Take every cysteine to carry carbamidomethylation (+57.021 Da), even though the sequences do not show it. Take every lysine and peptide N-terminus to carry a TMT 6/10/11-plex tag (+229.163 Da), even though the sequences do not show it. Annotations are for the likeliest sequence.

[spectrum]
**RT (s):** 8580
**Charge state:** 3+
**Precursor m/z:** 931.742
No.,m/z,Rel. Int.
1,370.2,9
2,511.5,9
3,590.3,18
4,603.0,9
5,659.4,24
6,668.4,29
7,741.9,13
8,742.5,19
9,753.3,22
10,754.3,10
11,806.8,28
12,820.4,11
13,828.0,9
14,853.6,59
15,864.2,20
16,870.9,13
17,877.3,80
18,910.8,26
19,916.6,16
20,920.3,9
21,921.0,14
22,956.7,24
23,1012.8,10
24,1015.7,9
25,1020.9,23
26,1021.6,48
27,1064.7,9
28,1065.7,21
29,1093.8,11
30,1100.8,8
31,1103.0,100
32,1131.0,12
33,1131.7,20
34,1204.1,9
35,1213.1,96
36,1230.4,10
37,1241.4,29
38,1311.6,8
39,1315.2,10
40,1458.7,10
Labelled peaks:
370.2  y3 +GM[+15.9949]F
590.3  y5 +GY
753.3  y6 +Y
1311.6  y11
1458.7  y12 +F
1021.6  b8
511.5  b8(2+)
668.4  b11(2+) +NSL
741.9  b12(2+) +F
806.8  b13(2+) +E
921.0  b15(2+) +DN
956.7  b16(2+) +A
1020.9  b17(2+) +E
1103.0  b18(2+) +Y
1131.0  b19(2+) +G
1241.4  b21(2+) +YG
659.4  b11-18(2+)
864.2  b14(2+) or y7-18
754.3  y6 isotope
Possible sequences:
- DGHGPAWANSLFEDNAEYGYGM[+15.9949]F (near certain, 99%)
Modified residues: oxidation on M22
Share of listed intensity explained: 49%
Backbone bonds with an ion: 11 of 22
Specificity: one end was not made by the enzyme
Order taken from the database: D1-A8, N9-L11, D14-N15, M22-F23

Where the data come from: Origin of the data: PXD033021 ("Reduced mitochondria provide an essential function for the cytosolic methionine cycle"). This one is from Paratrimastix pyriformis. Peptides were generated by digestion with trypsin. Instrument used: Orbitrap Fusion. Fragmentation used: CID. Fragment m/z values are accurate only to about 0.5.